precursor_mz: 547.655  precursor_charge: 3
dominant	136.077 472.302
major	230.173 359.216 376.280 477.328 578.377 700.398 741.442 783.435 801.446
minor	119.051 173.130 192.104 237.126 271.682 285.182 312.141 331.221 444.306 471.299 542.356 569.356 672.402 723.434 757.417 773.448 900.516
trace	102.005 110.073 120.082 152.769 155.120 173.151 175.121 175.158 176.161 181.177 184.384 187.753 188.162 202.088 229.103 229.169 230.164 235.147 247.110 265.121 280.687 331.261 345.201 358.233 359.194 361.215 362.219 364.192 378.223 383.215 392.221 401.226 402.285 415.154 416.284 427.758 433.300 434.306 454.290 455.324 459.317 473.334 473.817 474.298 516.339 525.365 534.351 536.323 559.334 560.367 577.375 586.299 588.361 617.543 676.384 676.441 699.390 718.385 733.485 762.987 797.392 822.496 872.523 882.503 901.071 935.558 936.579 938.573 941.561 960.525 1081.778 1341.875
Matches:
1. [TMT6plex]-EIPMTVYTTK[TMT6plex]: 99%
Formula: C69[13C]8H127N13[15N]2O21S
Monoisotopic mass: 1639.9261 Da
Explained intensity: 77%
Protein match: Periostin (Postn, Q62009)
Residues: 665-674
Neutral mass: 1639.943 Da
Order not fixed by the main ion series: none
Labelled peaks: 472.30 is b2 | 136.08 is imm Y | 477.33 is y2 | 578.38 is y3 | 359.22 is b1 | 376.28 is y1 | 230.17 is whole tag | 783.44 is b5-18 | 700.40 is b4 | 741.44 is y4 | 801.45 is b5 | 444.31 is a2 | 773.45 is a5 | 331.22 is a1 | 569.36 is b3 | 900.52 is b6 | 672.40 is a4 | 723.43 is y4-18 | 237.13 is internal YT-28 | 459.32 is y2-18 | 882.50 is b6-18 | 265.12 is internal YT | 362.22 is y4-18(2+) | 229.10 is internal PM | 822.50 is y5-18 | 560.37 is y3-18 | 872.52 is a6 | 230.16 is y2-18(2+) | 280.69 is y3-18(2+) | 941.56 is y6 | 247.11 is internal YT-18 | 364.19 is internal TVY | 454.29 is b2-18

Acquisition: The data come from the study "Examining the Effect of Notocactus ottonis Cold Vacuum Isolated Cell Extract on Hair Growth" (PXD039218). Sample conditions: organism: Mus musculus; material: skin; treatment: vehicle (propylene glycol, ethanol, water); time: 1 week; fraction: 4. Proteins were cut into peptides with trypsin. Data were collected with HCD fragmentation on Q Exactive.